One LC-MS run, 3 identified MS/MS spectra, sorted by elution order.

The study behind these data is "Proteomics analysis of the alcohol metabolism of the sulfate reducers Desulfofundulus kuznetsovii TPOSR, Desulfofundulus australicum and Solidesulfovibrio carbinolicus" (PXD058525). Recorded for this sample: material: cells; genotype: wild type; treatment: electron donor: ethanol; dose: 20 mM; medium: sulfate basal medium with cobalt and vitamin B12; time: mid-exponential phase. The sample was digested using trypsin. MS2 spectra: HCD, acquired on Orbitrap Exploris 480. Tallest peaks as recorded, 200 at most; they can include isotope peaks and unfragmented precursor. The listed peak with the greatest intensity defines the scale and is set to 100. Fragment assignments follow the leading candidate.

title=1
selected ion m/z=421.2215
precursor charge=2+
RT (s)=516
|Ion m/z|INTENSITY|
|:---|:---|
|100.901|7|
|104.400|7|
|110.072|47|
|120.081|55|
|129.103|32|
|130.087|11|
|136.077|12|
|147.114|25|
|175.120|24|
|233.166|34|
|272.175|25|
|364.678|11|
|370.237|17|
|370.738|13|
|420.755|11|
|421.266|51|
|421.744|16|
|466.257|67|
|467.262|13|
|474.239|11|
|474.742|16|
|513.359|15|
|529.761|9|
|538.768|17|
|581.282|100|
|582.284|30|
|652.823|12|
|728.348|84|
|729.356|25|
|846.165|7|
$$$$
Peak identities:
ion	m/z
y(5)	581.282
y(6)	728.348
y(4)	466.257
immonium F	120.081
immonium H	110.072
a(2)	233.166
y(5) 13C	582.284
y(6) 13C	729.356
y(2)	272.175
y(1)	175.120
y(4) 13C	467.262
y(6)++	364.678
Candidate peptides:
#1 IFDGHPR, 99%

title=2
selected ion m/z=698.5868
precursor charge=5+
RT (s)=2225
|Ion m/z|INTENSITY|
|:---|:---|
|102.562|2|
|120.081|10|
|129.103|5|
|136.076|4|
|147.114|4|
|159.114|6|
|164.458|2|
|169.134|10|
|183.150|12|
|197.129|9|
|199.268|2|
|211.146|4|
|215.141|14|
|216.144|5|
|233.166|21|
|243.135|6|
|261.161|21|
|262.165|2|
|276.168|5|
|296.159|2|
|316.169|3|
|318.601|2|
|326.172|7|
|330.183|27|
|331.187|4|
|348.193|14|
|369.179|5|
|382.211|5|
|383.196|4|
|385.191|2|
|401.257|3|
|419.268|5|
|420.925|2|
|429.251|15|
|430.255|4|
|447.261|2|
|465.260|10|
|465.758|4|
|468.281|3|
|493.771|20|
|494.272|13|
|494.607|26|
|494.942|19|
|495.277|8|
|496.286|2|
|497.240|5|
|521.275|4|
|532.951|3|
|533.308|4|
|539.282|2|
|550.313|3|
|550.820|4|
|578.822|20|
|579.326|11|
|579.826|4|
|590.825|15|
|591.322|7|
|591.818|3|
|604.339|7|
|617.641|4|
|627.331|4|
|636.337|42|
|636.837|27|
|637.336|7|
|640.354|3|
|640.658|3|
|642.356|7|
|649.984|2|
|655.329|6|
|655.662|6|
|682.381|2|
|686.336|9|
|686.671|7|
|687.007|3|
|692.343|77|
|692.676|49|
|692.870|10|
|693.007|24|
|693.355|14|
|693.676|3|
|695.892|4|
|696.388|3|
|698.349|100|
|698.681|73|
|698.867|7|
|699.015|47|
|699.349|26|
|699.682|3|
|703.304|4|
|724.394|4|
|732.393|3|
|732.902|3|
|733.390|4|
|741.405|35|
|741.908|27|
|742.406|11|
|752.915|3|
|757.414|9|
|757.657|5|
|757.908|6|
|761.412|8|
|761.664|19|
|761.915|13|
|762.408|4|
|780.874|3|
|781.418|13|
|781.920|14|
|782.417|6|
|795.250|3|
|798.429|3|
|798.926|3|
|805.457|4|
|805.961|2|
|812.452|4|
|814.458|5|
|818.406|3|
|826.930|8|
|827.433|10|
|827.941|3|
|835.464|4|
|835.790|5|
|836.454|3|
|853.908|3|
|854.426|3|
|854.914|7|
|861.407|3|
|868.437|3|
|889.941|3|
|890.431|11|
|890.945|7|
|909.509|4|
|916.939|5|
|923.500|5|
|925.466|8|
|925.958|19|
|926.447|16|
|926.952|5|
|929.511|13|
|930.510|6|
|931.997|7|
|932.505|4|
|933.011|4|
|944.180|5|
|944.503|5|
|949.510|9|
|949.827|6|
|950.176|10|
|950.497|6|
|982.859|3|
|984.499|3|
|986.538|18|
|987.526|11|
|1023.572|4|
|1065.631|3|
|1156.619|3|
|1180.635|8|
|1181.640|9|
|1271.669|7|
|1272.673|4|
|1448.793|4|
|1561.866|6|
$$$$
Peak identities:
ion	m/z
y(12)++	636.337
y(14)++	741.405
y(14)++ 13C	741.908
b(3)-H2O	330.183
y(12)++ 13C	636.837
y(14)+++	494.607
b(2)	261.161
a(2)	233.166
y(9)++	493.771
y(11)++	578.822
y(14)+++ 13C	494.942
y(9)	986.538
b(4)-H2O	429.251
b(3)	348.193
y(8)	929.511
y(9)++ 13C	494.272
internal PL-CO	183.150
y(11)++ 13C	579.326
y(14)++ 13C2	742.406
internal VP-CO	169.134
y(8)++	465.260
immonium F	120.081
y(16)++ 13C	827.433
y(28)+++	949.510
internal VP	197.129
y(14)+++ 13C2	495.277
y(16)++	826.930
y(5)	604.339
y(12)++ 13C2	637.336
internal IDP	326.172
y(12)	1271.669
y(8) 13C	930.510
a(4)	419.268
y(2)	276.168
internal PVGD	369.179
internal PLGN	382.211
y(18)-NH3++	923.500
y(4)	533.308
y(8)++ 13C	465.758
y(12) 13C	1272.673
y(12)-H2O++	627.331
y(6)	733.390
y(11)++ 13C2	579.826
y(24)+++	835.464
internal DPLG	383.196
b(3)-H2O 13C	331.187
y(10)++ 13C	550.820
internal PL	211.146
b(4)-H2O 13C	430.255
y(10)++	550.313
y(15)++ 13C	798.926
y(16)++ 13C2	827.941
y(15)++	798.429
y(14)-H2O++	732.393
b(4)	447.261
internal PVGDAV	539.282
b(2) 13C	262.165
Candidate peptides:
#1 IFSVPVGDAVTGRVIDPLGNPIDGLGPVEAKETR, 99%

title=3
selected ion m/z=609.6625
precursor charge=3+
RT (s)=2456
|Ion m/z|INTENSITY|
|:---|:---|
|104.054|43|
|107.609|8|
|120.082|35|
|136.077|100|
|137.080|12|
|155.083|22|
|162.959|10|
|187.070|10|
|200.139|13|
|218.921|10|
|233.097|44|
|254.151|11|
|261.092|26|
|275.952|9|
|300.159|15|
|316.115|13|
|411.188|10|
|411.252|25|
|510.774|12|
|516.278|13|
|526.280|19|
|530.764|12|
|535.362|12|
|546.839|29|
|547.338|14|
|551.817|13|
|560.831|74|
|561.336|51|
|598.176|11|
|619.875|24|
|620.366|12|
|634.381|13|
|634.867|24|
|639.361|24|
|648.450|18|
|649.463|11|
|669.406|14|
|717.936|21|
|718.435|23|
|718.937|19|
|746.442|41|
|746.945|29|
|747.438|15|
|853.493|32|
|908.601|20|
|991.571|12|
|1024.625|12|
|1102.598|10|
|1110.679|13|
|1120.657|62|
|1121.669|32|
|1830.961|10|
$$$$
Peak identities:
ion	m/z
y(10)++	560.831
y(10)	1120.657
y(10)++ 13C	561.336
a(2)	233.097
immonium M	104.054
immonium F	120.082
y(7)	853.493
y(10) 13C	1121.669
b(2)	261.092
y(3)	411.252
y(5)	639.361
y(4)	526.280
internal EGL	300.159
internal EEG	316.115
Candidate peptides:
#1 MEEGLFPGLTLLDHVR, 90%